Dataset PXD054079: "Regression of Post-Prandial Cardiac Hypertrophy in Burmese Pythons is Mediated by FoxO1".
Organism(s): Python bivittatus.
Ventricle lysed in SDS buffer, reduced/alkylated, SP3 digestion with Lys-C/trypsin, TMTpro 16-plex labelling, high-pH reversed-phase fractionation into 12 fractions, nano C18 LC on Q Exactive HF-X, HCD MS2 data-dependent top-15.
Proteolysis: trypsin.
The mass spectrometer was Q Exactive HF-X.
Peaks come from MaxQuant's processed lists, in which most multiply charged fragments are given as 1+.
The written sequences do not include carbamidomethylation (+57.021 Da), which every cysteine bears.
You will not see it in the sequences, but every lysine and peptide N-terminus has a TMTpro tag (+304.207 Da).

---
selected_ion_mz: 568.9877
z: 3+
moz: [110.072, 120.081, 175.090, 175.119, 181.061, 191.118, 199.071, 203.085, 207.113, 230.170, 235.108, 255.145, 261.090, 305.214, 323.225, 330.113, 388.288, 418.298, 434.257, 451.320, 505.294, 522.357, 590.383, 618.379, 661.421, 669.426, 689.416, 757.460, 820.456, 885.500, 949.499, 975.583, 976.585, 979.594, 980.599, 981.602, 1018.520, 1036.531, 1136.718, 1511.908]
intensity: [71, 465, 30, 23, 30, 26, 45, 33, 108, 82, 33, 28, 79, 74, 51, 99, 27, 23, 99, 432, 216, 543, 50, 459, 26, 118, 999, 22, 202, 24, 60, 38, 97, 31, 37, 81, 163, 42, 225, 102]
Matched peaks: 451.320 (y_1 +K) | 522.357 (y_2 +A) | 669.426 (y_3 +F) | 885.500 (y_5 +ES) | 434.257 (b_1 +E) | 505.294 (b_2 +A) | 618.379 (b_3 +L) | 689.416 (b_4 +A) | 820.456 (b_5 +M) | 949.499 (b_6 +E) | 1036.531 (b_7 +S) | 1018.520 (b_7-H2O) | 590.383 (a_3) | 661.421 (a_4) | 175.090 (AM-CO internal) | 203.085 (AM internal) | 207.113 (SF-CO internal) | 235.108 (SF internal) | 261.090 (ME internal) | 120.081 (immonium F) | 305.214 (intact tag)
Interpretation: EALAMESFAK
Posterior probability: 99%
Mods: only the fixed ones
Chemical formula: C64[13C]14H127N13[15N]4O22S
Calculated mass: 1703.9413 Da
Bonds covered: 9 of 9
Species: Python bivittatus
Observed mass: 1703.941 Da
Stretches of unproven order: none